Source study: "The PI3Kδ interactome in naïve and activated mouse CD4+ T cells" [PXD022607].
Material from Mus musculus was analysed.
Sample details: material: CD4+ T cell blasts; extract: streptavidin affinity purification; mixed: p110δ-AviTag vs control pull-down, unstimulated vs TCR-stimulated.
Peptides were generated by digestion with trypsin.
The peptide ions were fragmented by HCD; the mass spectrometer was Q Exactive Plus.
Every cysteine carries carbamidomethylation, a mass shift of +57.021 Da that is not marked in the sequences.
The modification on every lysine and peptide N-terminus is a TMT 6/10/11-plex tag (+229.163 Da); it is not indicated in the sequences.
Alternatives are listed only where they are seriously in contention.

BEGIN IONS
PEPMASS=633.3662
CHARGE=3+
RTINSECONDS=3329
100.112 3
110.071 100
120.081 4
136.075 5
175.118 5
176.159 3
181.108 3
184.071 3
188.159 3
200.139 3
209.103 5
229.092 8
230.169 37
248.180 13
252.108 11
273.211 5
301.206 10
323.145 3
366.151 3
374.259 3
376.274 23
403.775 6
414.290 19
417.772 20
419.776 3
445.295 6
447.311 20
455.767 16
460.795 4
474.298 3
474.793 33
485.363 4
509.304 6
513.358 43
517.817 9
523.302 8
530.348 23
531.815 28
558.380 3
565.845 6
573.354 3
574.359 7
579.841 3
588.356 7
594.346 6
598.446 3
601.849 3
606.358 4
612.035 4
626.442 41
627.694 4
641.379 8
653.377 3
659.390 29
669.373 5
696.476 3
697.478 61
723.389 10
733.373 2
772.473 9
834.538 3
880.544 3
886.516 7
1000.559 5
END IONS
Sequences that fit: {"ALVIAHNNIEM[+15.9949]AK": "99%"}
PTMs: oxidation on M11
Theoretical neutral mass: 1897.0861 Da
Precursor mass error: -4.9 ppm
Cleavages seen: 12 of 12
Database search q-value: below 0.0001
Protein's organism: Mus musculus
Precursor neutral mass: 1897.077 Da
Order taken from the database: none
What each peak is:
y1 +K: 376.27
y2 +A: 447.31
y3 +M[+15.9949]: 594.35
y4 +E: 723.39
b1 +A: 301.21
b2 +L: 414.29
b3 +V: 513.36
b4 +I: 626.44
b5 +A: 697.48
b6 +H: 834.54
b6^2: 417.77
b7^2 +N: 474.79
b8^2 +N: 531.82
b9^2 +I: 588.36
y3-CH4SO: 530.35
y4-CH4SO: 659.39
y5-CH4SO: 772.47
y6-CH4SO: 886.52
y7-CH4SO: 1000.56
b8-NH3^2: 523.30
b9-NH3^2: 579.84
a1: 273.21
a3: 485.36
a4: 598.45
prec-CH4SO^3: 612.04
prec-NH3^3: 627.69
int AH-CO: 181.11
int AH: 209.10
int NN: 229.09
int HN: 252.11
int AHN: 323.15
int HNN: 366.15
imm H: 110.07
whole tag: 230.17